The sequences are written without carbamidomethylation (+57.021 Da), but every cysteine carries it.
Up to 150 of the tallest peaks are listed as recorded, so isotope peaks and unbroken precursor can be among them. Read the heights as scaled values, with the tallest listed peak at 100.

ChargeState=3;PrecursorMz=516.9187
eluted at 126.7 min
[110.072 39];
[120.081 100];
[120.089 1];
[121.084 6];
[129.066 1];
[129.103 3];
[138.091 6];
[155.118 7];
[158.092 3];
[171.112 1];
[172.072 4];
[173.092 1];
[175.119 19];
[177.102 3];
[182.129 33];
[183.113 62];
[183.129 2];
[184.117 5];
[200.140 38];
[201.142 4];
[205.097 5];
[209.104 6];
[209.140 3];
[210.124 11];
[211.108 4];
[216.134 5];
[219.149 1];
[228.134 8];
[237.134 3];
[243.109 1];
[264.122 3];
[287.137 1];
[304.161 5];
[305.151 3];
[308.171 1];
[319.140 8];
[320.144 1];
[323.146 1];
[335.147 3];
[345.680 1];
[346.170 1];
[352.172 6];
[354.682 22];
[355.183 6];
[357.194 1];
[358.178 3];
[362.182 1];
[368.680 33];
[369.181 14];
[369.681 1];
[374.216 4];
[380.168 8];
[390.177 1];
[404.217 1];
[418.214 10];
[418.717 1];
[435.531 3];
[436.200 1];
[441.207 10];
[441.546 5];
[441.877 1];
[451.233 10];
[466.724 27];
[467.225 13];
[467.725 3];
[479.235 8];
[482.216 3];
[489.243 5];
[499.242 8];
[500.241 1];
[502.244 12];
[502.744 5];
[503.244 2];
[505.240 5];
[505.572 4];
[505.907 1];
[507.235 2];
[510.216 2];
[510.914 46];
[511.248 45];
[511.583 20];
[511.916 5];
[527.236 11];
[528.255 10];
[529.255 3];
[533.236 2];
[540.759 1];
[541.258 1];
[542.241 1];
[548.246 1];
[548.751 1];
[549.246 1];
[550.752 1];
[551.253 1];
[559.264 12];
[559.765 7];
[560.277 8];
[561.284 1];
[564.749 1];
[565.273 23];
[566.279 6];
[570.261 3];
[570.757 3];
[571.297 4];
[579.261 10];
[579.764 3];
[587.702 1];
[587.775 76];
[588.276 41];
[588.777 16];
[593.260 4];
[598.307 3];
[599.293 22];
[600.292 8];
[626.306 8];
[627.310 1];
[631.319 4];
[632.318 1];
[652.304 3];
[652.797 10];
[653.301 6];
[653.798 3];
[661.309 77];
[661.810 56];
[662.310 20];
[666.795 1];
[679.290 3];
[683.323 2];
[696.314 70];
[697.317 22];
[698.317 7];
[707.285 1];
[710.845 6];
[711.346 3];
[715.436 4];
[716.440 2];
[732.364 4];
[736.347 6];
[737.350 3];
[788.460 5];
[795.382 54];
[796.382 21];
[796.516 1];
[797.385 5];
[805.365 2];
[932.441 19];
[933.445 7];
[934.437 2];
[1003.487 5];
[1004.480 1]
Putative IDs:
1. QVFGNAHVMNFER	high, 99%
Mods: none
Molecular formula: C68H101N21O19S
Backbone bonds with an ion: 12 of 12
Neutral mass: 1547.734 Da
Ions assigned: imm(F) 120.081, y11^2 661.309, y10^2 587.775, y5 696.314, y11^2 M+1 661.810, y6 795.382, prec-H2O^3 510.914, prec-H2O^3 M+1 511.248, y10^2 M+1 588.276, imm(H) 110.072, a2 200.140, b7-H2O^2 368.680, y7^2 466.724, y4 565.273, y5 M+1 697.317, b6-H2O 599.293, y6 M+1 796.382, prec-H2O^3 M+2 511.583, y11^2 M+2 662.310, y1 175.119, y7 932.441, y10^2 M+2 588.777, b7-H2O^2 M+1 369.181, y7^2 M+1 467.225, y9^2 559.264, y8^2 502.244, b2-H2O 210.124, y10-NH3^2 579.261, y3 451.233, b5-H2O 528.255, y11^3 441.207, b8-H2O^2 418.214, y11-NH3^2 652.797, b2 228.134, FGN internal 319.140, b6-H2O M+1 600.292, GNAH internal 380.168, y7 M+1 933.445, y9^2 M+1 559.765, y5 M+2 698.317, AH internal 209.104, y12^2 710.845, y11-NH3^2 M+1 653.301, imm(F) M+1 121.084, b7-H2O 736.347, y4 M+1 566.279, y6 M+2 797.385, y11^3 M+1 441.546, FG internal 205.097, y8 1003.487, prec-H2O^3 M+3 511.916, y8^2 M+1 502.744, y2 304.161, b2-NH3 211.108, a2 M+1 201.142, GN internal 172.072, b3-NH3 358.178, b5-H2O M+1 529.255, HV-CO internal 209.140, y5-NH3 679.290, y7^2 M+2 467.725, b7-H2O M+1 737.350, y11-H2O^2 652.304, FG-CO internal 177.102, HV internal 237.134, y11-NH3^2 M+2 653.798, y10-NH3^2 M+1 579.764, HVMN internal 482.216, y1-NH3 158.092, y12^2 M+1 711.346, y8^2 M+2 503.244, y9-NH3^2 550.752, NAH internal 323.146, y2-NH3 287.137, FGNA internal 390.177, b7-H2O^2 M+2 369.681, y9-NH3^2 M+1 551.253, GNA internal 243.109, y4-NH3 548.246, y11^3 M+2 441.877, b8-H2O^2 M+1 418.717, b10-H2O^2 540.759, b3-H2O 357.194, AHV internal 308.171, FGN internal M+1 320.144, b10-H2O^2 M+1 541.258

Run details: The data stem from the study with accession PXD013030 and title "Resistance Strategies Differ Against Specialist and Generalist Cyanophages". Conditions of this sample: organism: Synechococcus; treatment: cyanophage infection. Enzyme used for proteolysis: trypsin. Note that the data were acquired on Q Exactive with HCD fragmentation.